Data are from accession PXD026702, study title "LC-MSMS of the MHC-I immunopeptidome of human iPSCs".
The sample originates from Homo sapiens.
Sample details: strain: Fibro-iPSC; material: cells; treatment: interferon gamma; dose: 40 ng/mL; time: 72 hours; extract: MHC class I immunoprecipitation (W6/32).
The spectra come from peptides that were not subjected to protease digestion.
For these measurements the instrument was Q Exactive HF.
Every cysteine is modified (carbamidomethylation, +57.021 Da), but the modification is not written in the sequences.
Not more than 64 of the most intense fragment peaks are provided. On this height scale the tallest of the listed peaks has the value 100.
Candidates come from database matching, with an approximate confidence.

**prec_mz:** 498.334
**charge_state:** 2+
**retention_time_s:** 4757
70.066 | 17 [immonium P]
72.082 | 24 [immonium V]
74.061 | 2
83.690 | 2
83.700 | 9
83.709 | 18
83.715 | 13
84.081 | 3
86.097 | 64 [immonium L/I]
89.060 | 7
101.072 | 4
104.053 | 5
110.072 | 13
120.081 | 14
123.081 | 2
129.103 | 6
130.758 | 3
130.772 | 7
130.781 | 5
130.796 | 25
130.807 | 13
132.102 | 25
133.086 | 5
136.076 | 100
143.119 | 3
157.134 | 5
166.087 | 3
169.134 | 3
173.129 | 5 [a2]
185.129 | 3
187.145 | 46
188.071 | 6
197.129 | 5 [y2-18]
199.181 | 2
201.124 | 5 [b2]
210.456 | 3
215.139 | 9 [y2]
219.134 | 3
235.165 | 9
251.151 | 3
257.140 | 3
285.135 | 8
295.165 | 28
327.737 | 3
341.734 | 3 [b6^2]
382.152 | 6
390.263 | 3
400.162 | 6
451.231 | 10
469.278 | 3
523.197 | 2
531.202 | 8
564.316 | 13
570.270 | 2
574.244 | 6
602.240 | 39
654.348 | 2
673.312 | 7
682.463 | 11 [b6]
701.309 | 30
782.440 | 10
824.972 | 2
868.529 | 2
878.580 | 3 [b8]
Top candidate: SLLVRLVPV, probability 0.75; or SLIRIVPVV, probability 0.05
Different peptides fit this precursor.
Precursor neutral mass: 994.653 Da